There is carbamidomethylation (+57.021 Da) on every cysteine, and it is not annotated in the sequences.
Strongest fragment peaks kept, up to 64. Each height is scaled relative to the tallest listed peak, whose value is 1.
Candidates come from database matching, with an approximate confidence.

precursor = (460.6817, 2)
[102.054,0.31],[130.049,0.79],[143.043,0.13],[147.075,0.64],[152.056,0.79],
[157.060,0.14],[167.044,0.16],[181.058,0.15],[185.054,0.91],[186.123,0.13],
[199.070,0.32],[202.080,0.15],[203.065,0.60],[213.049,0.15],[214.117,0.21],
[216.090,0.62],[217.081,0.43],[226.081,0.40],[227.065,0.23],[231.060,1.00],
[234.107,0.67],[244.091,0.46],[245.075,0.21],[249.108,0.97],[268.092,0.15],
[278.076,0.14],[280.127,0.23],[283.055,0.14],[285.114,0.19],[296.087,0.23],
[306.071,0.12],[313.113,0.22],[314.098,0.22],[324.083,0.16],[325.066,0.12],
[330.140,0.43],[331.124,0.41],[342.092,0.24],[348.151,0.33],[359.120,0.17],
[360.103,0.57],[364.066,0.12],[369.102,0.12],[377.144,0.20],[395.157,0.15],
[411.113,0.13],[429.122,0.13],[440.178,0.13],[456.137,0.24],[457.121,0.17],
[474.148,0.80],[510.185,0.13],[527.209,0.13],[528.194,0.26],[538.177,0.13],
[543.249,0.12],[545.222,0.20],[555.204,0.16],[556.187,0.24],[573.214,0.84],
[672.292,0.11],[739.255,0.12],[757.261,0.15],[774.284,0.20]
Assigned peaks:
147.075	y1
234.107	y2
348.151	y3
231.060	b2
360.103	b3
474.148	b4
573.214	b5
774.284	b7
130.049	y1-NH3
217.081	y2-NH3
330.140	y3-H2O
331.124	y3-NH3
543.249	y5-H2O
672.292	y6-H2O
213.049	b2-H2O
342.092	b3-H2O
456.137	b4-H2O
457.121	b4-NH3
555.204	b5-H2O
556.187	b5-NH3
757.261	b7-NH3
203.065	a2
545.222	a5
186.123	NV-CO internal
202.080	NS internal
214.117	NV internal
226.081	EN-H2O internal
227.065	DE-H2O internal
244.091	EN internal
245.075	DE internal
359.120	DEN internal
102.054	imm(E)
Assignment: DDENVNSQ
Chance of being right: 0.99
PTMs: none
Molecular formula: C34H53N11O19
Bond coverage: 6 of 7
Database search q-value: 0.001
Stretches of unproven order: none

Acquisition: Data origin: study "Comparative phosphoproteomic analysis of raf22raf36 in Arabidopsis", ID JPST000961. Organism: Arabidopsis thaliana. Protein cleavage by trypsin. The measurements were made on TripleTOF 5600.